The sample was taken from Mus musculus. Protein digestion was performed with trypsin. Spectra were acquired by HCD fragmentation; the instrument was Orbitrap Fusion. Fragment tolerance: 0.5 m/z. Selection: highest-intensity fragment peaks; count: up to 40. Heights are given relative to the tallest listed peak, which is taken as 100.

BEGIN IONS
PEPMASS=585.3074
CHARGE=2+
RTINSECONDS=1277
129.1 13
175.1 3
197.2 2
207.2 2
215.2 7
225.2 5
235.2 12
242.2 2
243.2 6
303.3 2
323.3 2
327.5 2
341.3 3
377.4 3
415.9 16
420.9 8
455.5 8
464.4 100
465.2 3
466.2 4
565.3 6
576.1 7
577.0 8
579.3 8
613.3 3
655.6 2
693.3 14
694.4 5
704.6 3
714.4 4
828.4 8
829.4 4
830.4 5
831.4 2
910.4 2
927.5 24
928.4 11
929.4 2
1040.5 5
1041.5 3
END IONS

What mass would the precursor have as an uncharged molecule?
Mass (neutral) 1168.600 Da, computed as (m/z − 1.00728) × 2.

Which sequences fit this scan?
LEPHQVYGAR
Probability correct: 0.99
Lower-ranked matches: none close

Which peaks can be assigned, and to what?
175.1: y1 +R | 303.3: y3 +GA | 466.2: y4 +Y | 565.3: y5 +V | 693.3: y6 +Q | 830.4: y7 +H | 415.9: y7^2+ | 927.5: y8 +P | 464.4: y8^2+ | 243.2: b2 +LE | 910.4: y8-NH3 | 225.2: b2-H2O | 215.2: a2 | 694.4: y6 M+1 | 831.4: y7 M+1 | 928.4: y8 M+1

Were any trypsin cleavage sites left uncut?
Zero.